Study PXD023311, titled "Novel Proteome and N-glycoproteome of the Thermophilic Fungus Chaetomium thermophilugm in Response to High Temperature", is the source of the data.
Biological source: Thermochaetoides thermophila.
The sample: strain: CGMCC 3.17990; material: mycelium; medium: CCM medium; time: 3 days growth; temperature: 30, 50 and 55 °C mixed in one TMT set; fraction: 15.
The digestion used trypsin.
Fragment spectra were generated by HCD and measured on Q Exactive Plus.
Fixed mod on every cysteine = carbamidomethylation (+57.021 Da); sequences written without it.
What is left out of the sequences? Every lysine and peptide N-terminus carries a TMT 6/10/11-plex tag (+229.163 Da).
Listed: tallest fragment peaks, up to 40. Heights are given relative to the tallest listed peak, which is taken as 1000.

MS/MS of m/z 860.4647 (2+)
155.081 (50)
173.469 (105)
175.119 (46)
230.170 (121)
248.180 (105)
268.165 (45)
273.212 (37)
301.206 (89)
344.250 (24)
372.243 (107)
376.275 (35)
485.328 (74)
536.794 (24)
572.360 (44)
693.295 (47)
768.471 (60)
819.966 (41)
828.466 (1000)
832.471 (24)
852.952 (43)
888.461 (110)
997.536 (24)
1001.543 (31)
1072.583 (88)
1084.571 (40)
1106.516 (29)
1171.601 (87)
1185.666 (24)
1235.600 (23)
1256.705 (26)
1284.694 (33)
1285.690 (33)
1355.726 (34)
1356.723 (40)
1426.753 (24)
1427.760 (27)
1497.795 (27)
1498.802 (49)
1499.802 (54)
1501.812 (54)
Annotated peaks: 175.119 is y1 +R, 832.471 is y8, 1235.600 is y13, 301.206 is b1 +A, 372.243 is b2 +A, 485.328 is b3 +L, 572.360 is b4 +S, 888.461 is b8, 1001.543 is b9 +L, 1072.583 is b10 +A, 1185.666 is b11 +I, 1256.705 is b12 +A, 768.471 is y8-CH4SO, 997.536 is y11-CH4SO, 1084.571 is y12-CH4SO, 1171.601 is y13-CH4SO, 1284.694 is y14-CH4SO, 1355.726 is y15-CH4SO, 273.212 is a1, 344.250 is a2, 828.466 is precursor-CH4SO^2, 230.170 is intact tag, 1285.690 is y14-CH4SO+i, 1356.723 is y15-CH4SO+i
Proposed sequence: AALSSGGDLAIAAM[Oxidation]AR
Probability correct: 99%
PTMs: oxidation on M14
Molecular formula: C69[13C]4H127N20[15N]O24S
Calculated mass: 1718.9188 Da
Mass error: -2.3 ppm
Explained intensity: 75%
Cleavages seen: 10 of 15
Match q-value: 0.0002
Protein match: pyridoxal 5'-phosphate synthase (glutamine hydrolyzing) (CTHT_0037170, G0S7V9)
Location: 186-201
Measured neutral mass: 1718.915 Da
Stretches of unproven order: S5-D8, A13-A15